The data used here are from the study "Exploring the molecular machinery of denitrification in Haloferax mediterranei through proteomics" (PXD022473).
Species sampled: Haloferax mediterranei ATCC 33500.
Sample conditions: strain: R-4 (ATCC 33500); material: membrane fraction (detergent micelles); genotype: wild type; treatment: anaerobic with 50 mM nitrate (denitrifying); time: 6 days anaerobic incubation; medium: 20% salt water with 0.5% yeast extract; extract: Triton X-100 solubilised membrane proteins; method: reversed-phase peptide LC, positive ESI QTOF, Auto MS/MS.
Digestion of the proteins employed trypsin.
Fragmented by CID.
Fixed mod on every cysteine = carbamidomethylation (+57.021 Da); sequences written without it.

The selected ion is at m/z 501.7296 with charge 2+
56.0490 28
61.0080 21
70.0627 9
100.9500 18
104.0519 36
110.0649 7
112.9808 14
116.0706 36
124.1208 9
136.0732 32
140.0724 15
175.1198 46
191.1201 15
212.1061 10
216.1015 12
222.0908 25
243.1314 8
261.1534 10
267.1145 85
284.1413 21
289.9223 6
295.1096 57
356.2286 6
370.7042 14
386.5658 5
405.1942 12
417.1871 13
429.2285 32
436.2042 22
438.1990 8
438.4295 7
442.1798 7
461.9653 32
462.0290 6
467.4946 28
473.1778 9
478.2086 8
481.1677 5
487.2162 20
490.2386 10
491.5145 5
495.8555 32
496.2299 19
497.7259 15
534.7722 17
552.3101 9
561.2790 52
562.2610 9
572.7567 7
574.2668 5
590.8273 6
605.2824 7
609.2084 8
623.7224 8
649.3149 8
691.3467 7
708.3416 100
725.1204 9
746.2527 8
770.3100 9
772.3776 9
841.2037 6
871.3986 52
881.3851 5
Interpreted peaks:
175.1198  y1 +R
490.2386  y3 +WE
561.2790  y4 +A
708.3416  y5 +F
871.3986  y6 +Y
436.2042  y6++
295.1096  b2 +MY
442.1798  b3 +F
267.1145  a2
104.0519  immonium M
136.0732  immonium Y
Suggested sequence: MYFAWER
How sure: confident, 98%
Modified residues: none | Chemical formula: C48H63N11O11S | Error: +1.7 ppm | Share of listed intensity explained: 42% | Bond coverage: 5 of 6 | Protein match: Respiratory nitrate reductase subunit alpha (narG, I3R9M9) | Position in protein: 917-923 | Neutral mass: 1001.445 Da | Residues the ladder does not order: W5-E6